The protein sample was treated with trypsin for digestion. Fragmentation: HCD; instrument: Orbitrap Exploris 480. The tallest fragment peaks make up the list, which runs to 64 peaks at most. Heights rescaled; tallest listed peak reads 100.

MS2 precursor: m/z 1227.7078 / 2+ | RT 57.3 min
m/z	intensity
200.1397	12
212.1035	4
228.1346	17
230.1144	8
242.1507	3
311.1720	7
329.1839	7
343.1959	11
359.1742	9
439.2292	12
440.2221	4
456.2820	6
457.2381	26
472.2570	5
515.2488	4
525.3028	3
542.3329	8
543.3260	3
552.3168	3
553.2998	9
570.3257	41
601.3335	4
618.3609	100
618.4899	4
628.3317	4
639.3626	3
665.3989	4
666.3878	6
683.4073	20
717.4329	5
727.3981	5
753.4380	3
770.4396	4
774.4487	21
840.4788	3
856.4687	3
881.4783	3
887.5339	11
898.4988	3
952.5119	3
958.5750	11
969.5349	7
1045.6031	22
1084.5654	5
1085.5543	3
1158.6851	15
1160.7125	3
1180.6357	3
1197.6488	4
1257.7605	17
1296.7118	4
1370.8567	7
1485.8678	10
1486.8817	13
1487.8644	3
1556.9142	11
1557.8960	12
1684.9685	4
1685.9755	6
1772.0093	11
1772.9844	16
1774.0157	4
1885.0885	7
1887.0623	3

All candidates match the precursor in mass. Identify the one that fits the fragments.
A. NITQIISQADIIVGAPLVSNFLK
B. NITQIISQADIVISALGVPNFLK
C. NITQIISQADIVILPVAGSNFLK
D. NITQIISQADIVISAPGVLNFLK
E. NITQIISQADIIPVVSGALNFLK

B, peptide NITQIISQADIVISALGVPNFLK. Count the b and y ions that match: 18 for A, 25 for B, 20 for C, 22 for D and 17 for E.

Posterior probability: 99%
Assignments: y5+ at 618.3609, y6+ at 717.4329, y7+ at 774.4487, y8+ at 887.5339, y9+ at 958.5750, y10+ at 1045.6031, y11+ at 1158.6851, y12+ at 1257.7605, y13+ at 1370.8567, y14+ at 1485.8678, y15+ at 1556.9142, y16+ at 1684.9685, y17+ at 1772.0093, y18+ at 1885.0885, b2+ at 228.1346, b3+ at 329.1839, b4+ at 457.2381, b5+ at 570.3257, b6+ at 683.4073, b7+ at 770.4396, b8+ at 898.4988, b9+ at 969.5349, b10+ at 1084.5654, b11+ at 1197.6488, b12+ at 1296.7118, y5-NH3+ at 601.3335, b3-H2O+ at 311.1720, b4-H2O+ at 439.2292, b4-NH3+ at 440.2221, b5-H2O+ at 552.3168, b5-NH3+ at 553.2998, b6-H2O+ at 665.3989, b6-NH3+ at 666.3878, b8-NH3+ at 881.4783, b9-NH3+ at 952.5119, b11-NH3+ at 1180.6357, a2+ at 200.1397, a5+ at 542.3329, internal PN at 212.1035, internal TQ at 230.1144, internal QI at 242.1507, internal ITQ at 343.1959, internal PNF at 359.1742, internal ITQI at 456.2820, internal PNFL at 472.2570, y14+ 13C at 1486.8817, y16+ 13C at 1685.9755